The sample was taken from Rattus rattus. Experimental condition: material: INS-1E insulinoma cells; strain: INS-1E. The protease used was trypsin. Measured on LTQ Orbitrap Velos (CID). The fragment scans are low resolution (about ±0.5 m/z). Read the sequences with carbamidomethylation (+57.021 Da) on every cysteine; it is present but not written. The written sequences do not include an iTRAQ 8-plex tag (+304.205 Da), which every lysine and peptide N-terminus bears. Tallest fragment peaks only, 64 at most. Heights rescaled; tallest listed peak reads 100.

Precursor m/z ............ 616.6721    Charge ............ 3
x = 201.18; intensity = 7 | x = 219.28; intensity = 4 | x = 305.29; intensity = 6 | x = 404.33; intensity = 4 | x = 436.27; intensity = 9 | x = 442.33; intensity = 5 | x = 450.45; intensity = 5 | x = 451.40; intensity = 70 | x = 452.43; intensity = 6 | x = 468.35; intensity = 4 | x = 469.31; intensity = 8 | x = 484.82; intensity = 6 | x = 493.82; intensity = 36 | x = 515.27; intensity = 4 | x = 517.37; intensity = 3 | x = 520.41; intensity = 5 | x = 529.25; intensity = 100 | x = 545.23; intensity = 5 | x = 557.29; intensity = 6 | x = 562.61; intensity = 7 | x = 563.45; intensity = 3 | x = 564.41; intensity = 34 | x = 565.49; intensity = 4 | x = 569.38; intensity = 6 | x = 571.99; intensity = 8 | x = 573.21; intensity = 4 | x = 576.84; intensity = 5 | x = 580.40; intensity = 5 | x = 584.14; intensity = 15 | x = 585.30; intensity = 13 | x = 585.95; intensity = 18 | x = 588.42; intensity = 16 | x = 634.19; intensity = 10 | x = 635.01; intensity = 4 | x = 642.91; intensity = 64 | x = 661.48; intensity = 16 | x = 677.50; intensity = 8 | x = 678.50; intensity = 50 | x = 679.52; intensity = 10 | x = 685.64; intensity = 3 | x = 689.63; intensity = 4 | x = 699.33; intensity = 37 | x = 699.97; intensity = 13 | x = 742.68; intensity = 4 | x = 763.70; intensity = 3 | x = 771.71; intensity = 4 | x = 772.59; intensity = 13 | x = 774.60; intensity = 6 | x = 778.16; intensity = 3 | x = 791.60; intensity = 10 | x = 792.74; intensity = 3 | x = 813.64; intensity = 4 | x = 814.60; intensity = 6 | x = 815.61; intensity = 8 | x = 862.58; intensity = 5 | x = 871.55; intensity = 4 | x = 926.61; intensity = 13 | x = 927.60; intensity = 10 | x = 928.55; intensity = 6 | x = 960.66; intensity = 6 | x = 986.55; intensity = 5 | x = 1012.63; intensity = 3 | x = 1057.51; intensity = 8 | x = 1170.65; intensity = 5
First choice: HDNAEDALNLK (confidence 99%)
Chemical formula: C65[13C]14H130N22[15N]2O26; Mass error: -2.9 ppm; Matched intensity: 70%; Protein: Leucine-rich PPR motif-containing protein, mitochondrial (Lrpprc, Q5SGE0); Location: 723-733; Measured neutral mass: 1846.994 Da; Order taken from the database: N3-E5
Assigned peaks:
436.27 → b5++
442.33 → b1
451.40 → y1
452.43 → y1 iso1
484.82 → b6-H2O++
493.82 → b6++
529.25 → b7++ or a2
557.29 → b2
564.41 → y2
565.49 → y2 iso1
576.84 → b8-H2O++
580.40 → y8-H2O++
585.95 → b8++
634.19 → b9-H2O++ or b9-NH3++
642.91 → b9++
661.48 → y3-NH3
678.50 → y3
679.52 → y3 iso1
699.33 → b10++
774.60 → y4-NH3
791.60 → y4
792.74 → y4 iso1
862.58 → y5
871.55 → b5
960.66 → y6-NH3
986.55 → b6
1057.51 → b7
1170.65 → b8